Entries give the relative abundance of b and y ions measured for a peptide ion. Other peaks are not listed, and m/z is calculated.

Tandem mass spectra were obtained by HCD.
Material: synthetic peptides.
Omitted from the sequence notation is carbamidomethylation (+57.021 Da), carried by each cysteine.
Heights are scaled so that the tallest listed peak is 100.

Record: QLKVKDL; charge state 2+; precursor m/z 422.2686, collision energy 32
132.10 53 y1
242.15 7 b2
247.13 50 y2
299.21 7 b5²⁺
301.70 13 y5²⁺
356.72 100 b6²⁺
358.24 8 y6²⁺
370.24 5 b3
375.22 67 y3
469.31 19 b4
474.29 31 y4
602.39 69 y5
712.44 27 b6
715.47 14 y6

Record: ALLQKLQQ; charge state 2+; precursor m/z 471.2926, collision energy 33
147.08 49 y1
185.13 100 b2
275.14 20 y2
298.21 10 b3
379.23 9 y6²⁺
388.22 15 y3
426.27 3 b4
516.31 89 y4
554.37 3 b5
644.37 81 y5
667.45 11 b6
757.46 83 y6
795.51 5 b7

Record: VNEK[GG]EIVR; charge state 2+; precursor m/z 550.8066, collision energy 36
175.12 48 y1
214.12 30 b2
274.19 32 y2
343.16 6 b3
379.73 6 y5²⁺
387.27 39 y3
444.25 15 y6²⁺
501.27 9 y7²⁺
516.31 93 y4
585.30 1 b4
714.34 1 b5
758.45 75 y5
827.43 2 b6
887.49 100 y6
1001.54 60 y7

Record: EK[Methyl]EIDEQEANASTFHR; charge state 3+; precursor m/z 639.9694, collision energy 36
156.59 2 y2²⁺
175.12 41 y1
272.16 9 b2
280.65 7 y4²⁺
312.18 20 y2
315.16 1 b5²⁺
324.17 8 y5²⁺
359.69 4 y6²⁺
379.68 6 b6²⁺
401.20 19 b3
416.71 2 y7²⁺
443.71 9 b7²⁺
452.23 2 y8²⁺
459.25 24 y3
508.23 15 b8²⁺
514.29 34 b4
560.29 43 y4
629.31 67 b5
636.29 7 b11²⁺
647.33 100 y5
718.36 67 y6
758.36 41 b6
759.35 10 y13²⁺
832.41 98 y7
886.42 63 b7
903.44 50 y8
1015.46 34 b8
1032.49 21 y9
1086.49 8 b9
1200.54 2 b10

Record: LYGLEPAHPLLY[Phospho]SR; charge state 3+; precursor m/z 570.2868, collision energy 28
175.12 1 y1
277.15 13 b2
334.18 12 b3
414.70 5 y6²⁺
483.23 11 y7²⁺
505.18 3 y3
567.28 72 y9²⁺
618.26 4 y4
631.80 8 y10²⁺
688.34 6 y11²⁺
716.85 100 y12²⁺
731.35 4 y5
798.38 27 y13²⁺
828.40 55 y6
965.46 6 y7
1036.50 2 y8
1133.55 12 y9

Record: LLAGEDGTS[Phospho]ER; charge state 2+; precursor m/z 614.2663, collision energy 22
175.12 3 y1
227.18 66 b2
298.21 20 b3
304.16 5 y2
355.23 2 b4
437.15 2 y7²⁺
471.16 5 y3
484.28 8 b5
501.18 41 y9²⁺
557.72 18 y10²⁺
572.21 2 y4
599.30 5 b6
629.23 12 y5
656.33 1 b7
744.26 20 y6
757.37 2 b8
873.30 4 y7
930.32 37 y8
1001.36 100 y9
1114.44 4 y10

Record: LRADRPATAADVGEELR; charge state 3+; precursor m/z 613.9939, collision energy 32
175.12 29 y1
270.19 5 b2
288.20 78 y2
306.68 19 b5²⁺
351.69 1 y6²⁺
390.73 2 b7²⁺
417.25 11 y3
441.25 4 b8²⁺
456.26 16 b4
476.77 3 b9²⁺
512.29 4 b10²⁺
546.29 3 y4
569.80 100 b11²⁺
603.31 29 y5
619.34 7 b12²⁺
647.85 11 b13²⁺
692.86 12 y13²⁺
702.38 40 y6
712.37 28 b14²⁺
750.38 2 y14²⁺
776.89 59 b15²⁺
785.89 19 y15²⁺
817.41 11 y7
833.43 8 b16²⁺
888.44 8 y8
959.48 5 y9
1060.53 3 y10
1228.62 5 y12

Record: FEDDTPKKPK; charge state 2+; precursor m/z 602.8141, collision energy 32
147.11 15 y1
244.17 83 y2
277.12 63 b2
299.21 4 y5²⁺
349.73 6 y6²⁺
372.26 27 y3
392.15 24 b3
407.25 7 y7²⁺
464.76 41 y8²⁺
500.36 4 y4
507.17 16 b4
529.28 39 y9²⁺
597.41 75 y5
608.22 10 b5
698.46 37 y6
813.48 28 y7
833.37 3 b7
928.51 100 y8
961.46 36 b8
1057.55 22 y9

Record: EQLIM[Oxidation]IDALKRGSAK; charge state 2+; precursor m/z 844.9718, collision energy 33
147.11 21 y1
218.15 13 y2
258.11 100 b2
371.19 83 b3
484.28 11 b4
518.30 16 y5
603.34 14 y11²⁺
646.40 17 y6
716.42 31 y13²⁺
759.48 14 y7
780.45 12 y14²⁺
830.52 65 y8
945.55 62 y9
1058.63 70 y10
1205.67 41 y11

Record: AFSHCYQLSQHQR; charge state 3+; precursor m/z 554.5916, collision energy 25
175.12 5 y1
219.11 17 b2
220.62 7 y3²⁺
303.18 15 y2
306.14 2 b3
328.17 14 y5²⁺
383.65 2 b6²⁺
384.71 13 y6²⁺
440.24 32 y3
443.20 4 b4
447.68 28 b7²⁺
504.22 9 b8²⁺
530.27 11 y8²⁺
547.74 9 b9²⁺
568.30 23 y4
603.23 2 b5
610.29 32 y9²⁺
655.33 55 y5
678.81 36 y10²⁺
680.30 8 b11²⁺
722.33 100 y11²⁺
744.33 8 b12²⁺
766.30 8 b6
768.41 21 y6
795.87 11 y12²⁺
894.36 29 b7
1007.44 8 b8
1094.47 2 b9
1219.56 2 y9
1222.53 2 b10

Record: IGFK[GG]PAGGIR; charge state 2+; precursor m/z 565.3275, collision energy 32
171.11 2 b2
175.12 3 y1
318.18 1 b3
402.25 3 y4
406.74 11 y7²⁺
473.28 3 y5
480.27 6 y8²⁺
508.79 7 y9²⁺
560.32 9 b4
570.34 100 y6
812.47 10 y7
959.54 4 y8
1016.56 9 y9

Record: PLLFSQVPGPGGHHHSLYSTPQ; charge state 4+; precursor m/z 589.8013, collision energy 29
211.14 26 b2
324.23 33 b3
345.18 42 y3
432.21 11 y4
471.30 37 b4
558.33 18 b5
686.39 100 b6
709.33 12 y13²⁺
737.84 5 y14²⁺
785.46 37 b7
786.37 95 y15²⁺
835.91 8 y16²⁺
881.46 7 b17²⁺
1006.51 13 b19²⁺

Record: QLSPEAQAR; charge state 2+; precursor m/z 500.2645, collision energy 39
175.12 22 y1
242.15 14 b2
246.16 10 y2
329.18 8 b3
336.18 37 y6²⁺
374.21 11 y3
379.69 2 y7²⁺
445.25 65 y4
574.29 47 y5
671.35 100 y6
758.38 97 y7
871.46 9 y8

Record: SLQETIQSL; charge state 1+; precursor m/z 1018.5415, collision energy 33
132.10 11 y1
201.12 39 b2
219.13 4 y2
329.18 100 b3
347.19 15 y3
458.22 37 b4
460.28 1 y4
559.27 36 b5
561.32 1 y5
672.36 6 b6
800.41 4 b7